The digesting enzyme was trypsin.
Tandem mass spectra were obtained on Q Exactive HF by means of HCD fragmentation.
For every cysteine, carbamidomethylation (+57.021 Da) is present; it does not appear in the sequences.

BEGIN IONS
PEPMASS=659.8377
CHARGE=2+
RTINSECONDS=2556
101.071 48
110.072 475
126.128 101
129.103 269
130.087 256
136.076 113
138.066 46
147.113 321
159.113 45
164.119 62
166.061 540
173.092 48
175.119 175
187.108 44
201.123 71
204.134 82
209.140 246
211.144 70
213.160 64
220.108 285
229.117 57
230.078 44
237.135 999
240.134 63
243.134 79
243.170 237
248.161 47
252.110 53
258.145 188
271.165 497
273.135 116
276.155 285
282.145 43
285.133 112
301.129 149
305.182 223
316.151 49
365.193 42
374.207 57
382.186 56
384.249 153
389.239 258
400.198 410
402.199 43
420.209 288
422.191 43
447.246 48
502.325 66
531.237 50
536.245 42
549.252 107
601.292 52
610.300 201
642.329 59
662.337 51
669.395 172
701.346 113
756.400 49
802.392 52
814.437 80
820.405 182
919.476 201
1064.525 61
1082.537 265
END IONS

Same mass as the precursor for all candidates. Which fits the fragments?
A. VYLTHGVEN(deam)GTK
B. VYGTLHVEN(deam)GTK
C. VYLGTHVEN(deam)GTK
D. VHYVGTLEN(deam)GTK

Select D (VHYVGTLEN(deam)GTK). Matched ions (b and y): 6 for A, 6 for B, 6 for C and 12 for D.

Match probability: 99%
What each peak is: 147.113 is y1, 248.161 is y2, 305.182 is y3, 420.209 is y4, 549.252 is y5, 662.337 is y6, 820.405 is y8, 919.476 is y9, 1082.537 is y10, 610.300 is y11²⁺, 237.135 is b2, 400.198 is b3, 129.103 is y1-H2O, 130.087 is y1-NH3, 402.199 is y4-H2O, 531.237 is y5-H2O, 802.392 is y8-H2O, 1064.525 is y10-H2O, 601.292 is y11-H2O²⁺, 382.186 is b3-H2O, 209.140 is a2, 240.134 is internal VGT-H2O, 243.134 is internal LE, 258.145 is internal VGT, 273.135 is internal HY-CO, 301.129 is internal HY, 110.072 is imm(H), 136.076 is imm(Y)